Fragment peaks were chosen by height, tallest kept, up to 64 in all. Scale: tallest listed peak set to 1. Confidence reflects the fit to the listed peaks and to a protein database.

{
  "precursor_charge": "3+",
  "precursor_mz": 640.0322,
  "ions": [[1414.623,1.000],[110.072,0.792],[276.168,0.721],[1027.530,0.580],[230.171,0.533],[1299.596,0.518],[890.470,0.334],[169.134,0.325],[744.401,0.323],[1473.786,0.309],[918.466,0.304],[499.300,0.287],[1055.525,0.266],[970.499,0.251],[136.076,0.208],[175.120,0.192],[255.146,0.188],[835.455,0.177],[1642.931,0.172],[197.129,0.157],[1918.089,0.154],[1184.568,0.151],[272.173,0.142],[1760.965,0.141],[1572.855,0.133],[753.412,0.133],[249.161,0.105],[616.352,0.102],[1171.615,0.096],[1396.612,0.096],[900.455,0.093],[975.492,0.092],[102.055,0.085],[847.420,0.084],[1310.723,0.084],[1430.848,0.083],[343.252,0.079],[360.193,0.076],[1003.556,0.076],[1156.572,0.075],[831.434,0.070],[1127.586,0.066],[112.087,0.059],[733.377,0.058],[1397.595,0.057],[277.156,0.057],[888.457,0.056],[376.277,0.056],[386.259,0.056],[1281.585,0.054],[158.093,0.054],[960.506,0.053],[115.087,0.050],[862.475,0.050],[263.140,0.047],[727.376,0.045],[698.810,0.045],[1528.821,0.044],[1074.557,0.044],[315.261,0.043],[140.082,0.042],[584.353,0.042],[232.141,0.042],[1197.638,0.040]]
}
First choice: (tmt)-LC(cam)TENLLK(tmt)PDTR
Confidence in the match: probable, 90%
PTMs: a TMT 6/10/11-plex tag on the N-terminus, carbamidomethylation on C2 and a TMT 6/10/11-plex tag on K8
Molecular formula: C77[13C]8H146N20[15N]2O25S
Calculated mass: 1917.0759 Da
Mass error: -0.6 ppm
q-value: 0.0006
Species: Homo sapiens
Residues the ladder does not order: C2-E4, L7-K8, P9-D10
Peak annotations: {"276.168": "y2", "230.171": "tag ion", "175.120": "y1", "1642.931": "b10", "1918.089": "precursor", "102.055": "imm(E)", "847.420": "b5", "1430.848": "b8", "343.252": "b1", "112.087": "imm(R-NH3)", "733.377": "b4", "158.093": "y1-NH3", "960.506": "b6", "315.261": "a1", "584.353": "y8-H2O(2+)"}

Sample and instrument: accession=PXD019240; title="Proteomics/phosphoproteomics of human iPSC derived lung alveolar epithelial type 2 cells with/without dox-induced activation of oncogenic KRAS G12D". Species sampled: Homo sapiens. Conditions of this sample: strain: iPSC line with NKX2-1 GFP and SFTPC tdTomato reporters; material: iPSC-derived alveolar epithelial type 2 cells; genotype: doxycycline-inducible KRAS G12D in AAVS1; extract: whole proteome; tmt mix: doxycycline vs vehicle. enzyme=trypsin. Instrument for these spectra: Q Exactive HF-X. Note that fragments of known charge are reported as if singly charged.